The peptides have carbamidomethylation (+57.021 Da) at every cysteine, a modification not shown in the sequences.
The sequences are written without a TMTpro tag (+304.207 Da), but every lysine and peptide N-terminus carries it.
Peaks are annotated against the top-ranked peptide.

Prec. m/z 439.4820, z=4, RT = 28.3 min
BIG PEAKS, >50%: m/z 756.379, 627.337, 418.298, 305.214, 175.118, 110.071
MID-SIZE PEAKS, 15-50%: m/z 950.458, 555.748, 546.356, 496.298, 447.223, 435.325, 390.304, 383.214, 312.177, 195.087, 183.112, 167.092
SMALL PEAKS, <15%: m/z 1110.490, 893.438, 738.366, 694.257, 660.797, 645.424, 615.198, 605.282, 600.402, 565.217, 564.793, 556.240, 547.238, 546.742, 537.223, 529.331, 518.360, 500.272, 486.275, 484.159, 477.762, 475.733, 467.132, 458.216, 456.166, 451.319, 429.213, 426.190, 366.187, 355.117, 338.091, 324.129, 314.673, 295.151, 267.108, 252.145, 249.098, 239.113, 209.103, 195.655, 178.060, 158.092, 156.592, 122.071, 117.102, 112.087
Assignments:
- y1, 175.118
- y2, 312.177
- y2 2+, 156.592
- y3, 383.214
- y4, 496.298
- y5, 627.337
- y6, 756.379
- y7, 893.438
- y7 2+, 447.223
- y8, 950.458
- y8 2+, 475.733
- y9, 1110.490
- y9 2+, 555.748
- y10 2+, 605.282
- b1, 418.298
- b2, 546.356
- b3, 645.424
- b6 2+, 500.272
- b7 2+, 564.793
- y1-NH3, 158.092
- y2-NH3, 295.151
- y3-NH3, 366.187
- y6-H2O, 738.366
- y9-H2O 2+, 546.742
- y9-NH3 2+, 547.238
- y11-NH3 2+, 660.797
- b2-NH3, 529.331
- a1, 390.304
- a2, 518.360
- int(GH-CO), 167.092
- int(GH), 195.087
- int(AH), 209.103
- int(HE-CO), 239.113
- int(HE-H2O), 249.098
- int(HE), 267.108
- int(GHE), 324.129
- int(CGH), 355.117
- int(CGHE), 484.159
- Imm-H, 110.071
- Imm-R-NH3, 112.087
- tag ion, 305.214
Likeliest peptide: LQVCGHEMLAHR
Confidence: 99%
Alternative assignments: none close
Modifications: only the fixed ones | Monoisotopic mass: 1753.9041 Da | Precursor error: -2.9 ppm | Backbone bonds with an ion: 11 of 11 | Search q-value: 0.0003

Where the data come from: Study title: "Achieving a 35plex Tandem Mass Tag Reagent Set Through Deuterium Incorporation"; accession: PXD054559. The biological material was derived from Homo sapiens. The sample: material: cells. Proteins were cut into peptides with trypsin. MS2 fragmentation method: HCD.